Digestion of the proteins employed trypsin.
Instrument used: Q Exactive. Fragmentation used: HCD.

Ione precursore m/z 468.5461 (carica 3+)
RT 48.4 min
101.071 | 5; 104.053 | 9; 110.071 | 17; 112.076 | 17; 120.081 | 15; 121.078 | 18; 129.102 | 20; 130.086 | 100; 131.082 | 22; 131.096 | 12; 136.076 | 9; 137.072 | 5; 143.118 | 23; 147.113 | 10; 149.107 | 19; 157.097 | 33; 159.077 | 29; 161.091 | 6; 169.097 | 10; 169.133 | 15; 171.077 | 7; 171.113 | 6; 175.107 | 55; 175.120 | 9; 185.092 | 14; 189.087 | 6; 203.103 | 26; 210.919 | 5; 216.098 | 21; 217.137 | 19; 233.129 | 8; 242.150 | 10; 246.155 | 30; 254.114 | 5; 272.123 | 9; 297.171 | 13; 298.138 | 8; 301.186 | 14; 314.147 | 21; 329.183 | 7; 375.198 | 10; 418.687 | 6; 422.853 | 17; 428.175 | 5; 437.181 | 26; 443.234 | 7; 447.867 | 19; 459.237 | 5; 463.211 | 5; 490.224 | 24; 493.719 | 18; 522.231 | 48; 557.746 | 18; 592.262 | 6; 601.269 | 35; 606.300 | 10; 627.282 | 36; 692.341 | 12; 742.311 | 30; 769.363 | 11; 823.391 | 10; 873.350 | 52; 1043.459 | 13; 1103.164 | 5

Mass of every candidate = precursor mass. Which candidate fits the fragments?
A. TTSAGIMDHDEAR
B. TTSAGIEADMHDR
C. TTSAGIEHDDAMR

A
The b and y ions that match come to 15 for A, 9 for B and 9 for C.

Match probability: 99%
Fragment assignments: 175.120 y_1+ | 246.155 y_2+ | 375.198 y_3+ | 490.224 y_4+ | 627.282 y_5+ | 314.147 y_5++ | 742.311 y_6+ | 873.350 y_7+ | 437.181 y_7++ | 493.719 y_8++ | 1043.459 y_9+ | 522.231 y_9++ | 557.746 y_10++ | 601.269 y_11++ | 203.103 b_2+ | 428.175 y_7-H2O++ | 592.262 y_11-H2O++ | 185.092 b_2-H2O+ | 272.123 b_3-H2O+ | 175.107 a_2+ | 131.082 int(SA-CO) | 143.118 int(GI-CO) | 159.077 int(SA) | 161.091 int(TS-CO) | 171.077 int(TS-H2O) | 171.113 int(GI) | 189.087 int(TS) | 216.098 int(SAG) | 242.150 int(AGI) | 329.183 int(SAGI) | 104.053 M immonium | 110.071 H immonium